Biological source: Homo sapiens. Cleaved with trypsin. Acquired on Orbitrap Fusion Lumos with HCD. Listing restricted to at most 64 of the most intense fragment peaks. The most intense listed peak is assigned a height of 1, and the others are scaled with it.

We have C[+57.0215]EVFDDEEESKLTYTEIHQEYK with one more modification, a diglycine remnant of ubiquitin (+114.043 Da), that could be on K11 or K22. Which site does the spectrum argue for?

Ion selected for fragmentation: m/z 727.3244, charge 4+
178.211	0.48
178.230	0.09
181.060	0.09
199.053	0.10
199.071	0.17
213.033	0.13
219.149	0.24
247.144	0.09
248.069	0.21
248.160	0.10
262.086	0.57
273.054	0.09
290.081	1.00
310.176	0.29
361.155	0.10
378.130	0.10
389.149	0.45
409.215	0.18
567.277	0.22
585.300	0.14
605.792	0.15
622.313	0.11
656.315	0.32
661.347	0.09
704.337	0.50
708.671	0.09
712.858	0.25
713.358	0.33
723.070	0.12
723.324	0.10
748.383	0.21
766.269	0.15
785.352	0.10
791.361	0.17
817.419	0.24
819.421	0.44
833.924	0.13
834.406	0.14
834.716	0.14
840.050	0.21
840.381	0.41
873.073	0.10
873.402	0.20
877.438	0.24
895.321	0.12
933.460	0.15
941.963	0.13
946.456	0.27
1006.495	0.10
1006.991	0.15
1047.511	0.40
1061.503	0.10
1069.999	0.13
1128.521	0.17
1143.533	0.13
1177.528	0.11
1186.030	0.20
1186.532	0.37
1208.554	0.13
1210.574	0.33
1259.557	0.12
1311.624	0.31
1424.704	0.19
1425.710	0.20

Modification site K11, peptide C[+57.0215]EVFDDEEESK[+114.0429]LTYTEIHQEYK. The fragment evidence, y10^2 at 656.315, y8 at 1047.511 and y9 at 1210.574, agrees with K11 but not with K22.

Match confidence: very high, 99%
Identified fragments: 310.176 = y2, 567.277 = y4, 704.337 = y5, 817.419 = y6, 409.215 = y6^2, 946.456 = y7, 1047.511 = y8, 1210.574 = y9, 605.792 = y9^2, 1311.624 = y10, 656.315 = y10^2, 1424.704 = y11, 712.858 = y11^2, 833.924 = y12^2, 877.438 = y13^2, 585.300 = y13^3, 941.963 = y14^2, 1006.495 = y15^2, 1128.521 = y17^2, 1186.030 = y18^2, 1259.557 = y19^2, 840.050 = y19^3, 873.073 = y20^3, 290.081 = b2, 389.149 = b3, 766.269 = b6, 895.321 = b7, 933.460 = y14-NH3^2, 1177.528 = y18-NH3^2, 262.086 = a2, 361.155 = a3, 723.070 = prec-NH3^4, 219.149 = int. VF-CO, 247.144 = int. VF, 378.130 = int. FDD, 713.358 = y11^2 13C, 723.324 = prec-NH3^4 13C, 840.381 = y19^3 13C, 873.402 = y20^3 13C, 1006.991 = y15^2 13C, 1186.532 = y18^2 13C, 1425.710 = y11 13C